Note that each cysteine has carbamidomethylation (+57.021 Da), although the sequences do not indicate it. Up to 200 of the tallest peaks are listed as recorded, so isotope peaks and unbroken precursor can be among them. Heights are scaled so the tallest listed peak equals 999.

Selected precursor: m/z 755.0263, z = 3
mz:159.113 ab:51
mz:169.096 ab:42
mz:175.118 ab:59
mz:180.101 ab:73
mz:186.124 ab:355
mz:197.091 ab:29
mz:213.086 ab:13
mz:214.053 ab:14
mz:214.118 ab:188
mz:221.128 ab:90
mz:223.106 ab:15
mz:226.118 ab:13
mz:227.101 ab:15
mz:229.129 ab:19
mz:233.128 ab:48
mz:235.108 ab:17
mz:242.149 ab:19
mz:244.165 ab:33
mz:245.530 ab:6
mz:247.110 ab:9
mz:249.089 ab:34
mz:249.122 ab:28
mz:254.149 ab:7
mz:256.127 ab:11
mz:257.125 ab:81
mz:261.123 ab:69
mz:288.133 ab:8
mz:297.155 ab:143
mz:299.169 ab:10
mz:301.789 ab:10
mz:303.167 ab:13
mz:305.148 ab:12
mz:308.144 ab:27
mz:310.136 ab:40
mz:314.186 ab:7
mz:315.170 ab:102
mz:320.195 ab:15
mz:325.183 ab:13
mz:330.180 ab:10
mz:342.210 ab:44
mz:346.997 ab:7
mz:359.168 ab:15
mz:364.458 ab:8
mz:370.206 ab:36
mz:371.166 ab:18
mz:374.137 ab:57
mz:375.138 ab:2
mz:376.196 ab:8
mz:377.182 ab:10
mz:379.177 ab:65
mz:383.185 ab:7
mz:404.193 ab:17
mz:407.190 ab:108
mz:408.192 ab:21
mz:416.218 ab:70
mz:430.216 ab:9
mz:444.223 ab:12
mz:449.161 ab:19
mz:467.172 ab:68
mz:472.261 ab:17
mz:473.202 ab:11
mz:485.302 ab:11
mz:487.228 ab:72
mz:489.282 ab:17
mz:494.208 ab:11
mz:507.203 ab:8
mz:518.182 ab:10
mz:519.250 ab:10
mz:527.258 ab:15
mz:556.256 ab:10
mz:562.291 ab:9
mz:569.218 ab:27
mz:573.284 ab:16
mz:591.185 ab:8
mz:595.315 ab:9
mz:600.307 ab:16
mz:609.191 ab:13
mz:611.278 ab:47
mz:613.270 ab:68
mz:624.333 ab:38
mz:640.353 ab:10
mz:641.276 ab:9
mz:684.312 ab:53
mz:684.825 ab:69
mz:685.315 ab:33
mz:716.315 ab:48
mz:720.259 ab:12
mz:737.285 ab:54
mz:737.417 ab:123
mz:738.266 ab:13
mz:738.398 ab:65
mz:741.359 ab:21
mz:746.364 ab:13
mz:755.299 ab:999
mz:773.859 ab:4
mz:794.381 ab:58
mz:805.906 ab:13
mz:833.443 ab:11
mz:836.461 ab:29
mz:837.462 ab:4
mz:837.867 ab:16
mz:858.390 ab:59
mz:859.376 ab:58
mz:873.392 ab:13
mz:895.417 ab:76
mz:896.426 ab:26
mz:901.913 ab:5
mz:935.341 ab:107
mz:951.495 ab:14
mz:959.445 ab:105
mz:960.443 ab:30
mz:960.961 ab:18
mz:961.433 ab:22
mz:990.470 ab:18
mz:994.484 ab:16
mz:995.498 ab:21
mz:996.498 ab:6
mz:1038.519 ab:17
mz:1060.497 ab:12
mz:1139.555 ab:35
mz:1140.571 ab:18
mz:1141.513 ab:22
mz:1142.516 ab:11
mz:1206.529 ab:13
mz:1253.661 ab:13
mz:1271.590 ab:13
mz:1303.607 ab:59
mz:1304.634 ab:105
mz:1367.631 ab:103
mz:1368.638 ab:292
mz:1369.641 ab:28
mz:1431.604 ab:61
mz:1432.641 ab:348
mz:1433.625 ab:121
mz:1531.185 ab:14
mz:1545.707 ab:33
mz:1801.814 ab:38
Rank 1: TM[+15.9949]EQFPSSSLTSDVPLTNHR, 0.90
PTMs: oxidation on M2; Precursor mass error: -0.7 ppm; Matched intensity: 5%; Measured neutral mass: 2262.057 Da
Explained peaks: 175.118 = y_1+, 527.258 = y_4+, 640.353 = y_5+, 737.417 = y_6+, 836.461 = y_7+, 951.495 = y_8+, 1038.519 = y_9+, 1139.555 = y_10+, 805.906 = y_15++, 249.089 = b_2+, 837.462 = y_7+ M+1

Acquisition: Derived from Sordaria macrospora. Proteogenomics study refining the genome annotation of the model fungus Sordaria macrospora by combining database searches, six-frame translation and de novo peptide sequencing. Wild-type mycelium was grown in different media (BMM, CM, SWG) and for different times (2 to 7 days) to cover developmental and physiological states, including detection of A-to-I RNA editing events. Recorded for this sample: strain: R19027 (wild type); genotype: wild type; genome: PRJNA391581; material: mycelium; time: 7 days; medium: BMM liquid medium; method: trypsin digestion, pH 8. Digestion: trypsin.